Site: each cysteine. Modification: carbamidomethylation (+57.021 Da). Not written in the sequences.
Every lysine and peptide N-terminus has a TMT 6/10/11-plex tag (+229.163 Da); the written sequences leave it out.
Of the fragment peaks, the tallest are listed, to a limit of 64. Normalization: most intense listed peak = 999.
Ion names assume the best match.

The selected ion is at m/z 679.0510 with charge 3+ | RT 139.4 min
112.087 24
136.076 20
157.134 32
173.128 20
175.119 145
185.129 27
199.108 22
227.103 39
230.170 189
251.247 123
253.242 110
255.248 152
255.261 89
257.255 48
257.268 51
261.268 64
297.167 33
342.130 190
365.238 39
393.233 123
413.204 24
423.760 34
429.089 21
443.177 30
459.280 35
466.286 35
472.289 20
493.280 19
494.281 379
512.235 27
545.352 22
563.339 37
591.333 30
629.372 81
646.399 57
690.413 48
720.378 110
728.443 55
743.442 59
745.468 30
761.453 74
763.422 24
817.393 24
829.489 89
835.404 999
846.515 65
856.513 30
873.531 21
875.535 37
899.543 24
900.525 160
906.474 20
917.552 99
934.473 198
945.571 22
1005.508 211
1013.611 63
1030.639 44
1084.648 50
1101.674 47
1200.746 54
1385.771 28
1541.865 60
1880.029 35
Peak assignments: 175.12 is y1, 545.35 is y4, 646.40 is y5, 745.47 is y6, 846.52 is y7, 423.76 is y7++, 917.55 is y8, 459.28 is y8++, 1030.64 is y9, 1101.67 is y10, 1200.75 is y11, 1541.87 is y14, 393.23 is b1, 494.28 is b2, 591.33 is b3, 720.38 is b4, 835.40 is b5, 934.47 is b6, 1005.51 is b7, 629.37 is y5-NH3, 728.44 is y6-NH3, 829.49 is y7-NH3, 899.54 is y8-H2O, 900.53 is y8-NH3, 1013.61 is y9-NH3, 1084.65 is y10-NH3, 817.39 is b5-H2O, 365.24 is a1, 466.29 is a2, 563.34 is a3, 906.47 is a6, 157.13 is AI-CO internal, 185.13 is AI internal, 199.11 is TP internal, 227.10 is PE internal, 342.13 is PED internal, 443.18 is TPED internal, 472.29 is TTLR internal, 512.24 is PEDVA internal, 112.09 is Imm-R-NH3, 136.08 is Imm-Y, 230.17 is whole tag
Peptide: YTPEDVAIATVTTLRR
Est. probability: 99%
PTMs: only the fixed ones
Elemental formula: C87[13C]4H152N23[15N]O28
Calculated monoisotopic mass: 2034.1312 Da
Mass error: -0.0 ppm
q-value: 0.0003

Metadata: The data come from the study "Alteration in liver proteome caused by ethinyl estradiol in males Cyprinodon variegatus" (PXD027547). Taxon: Cyprinodon variegatus. Recorded for this sample: run type: fraction series; material: liver; sex: male; TMT mix: 5 ethinyl estradiol 100 ng/L pools and 5 solvent control (DMSO) pools; time: 7 days exposure. Enzymatic digestion was performed using trypsin. Instrument: LTQ Orbitrap Elite.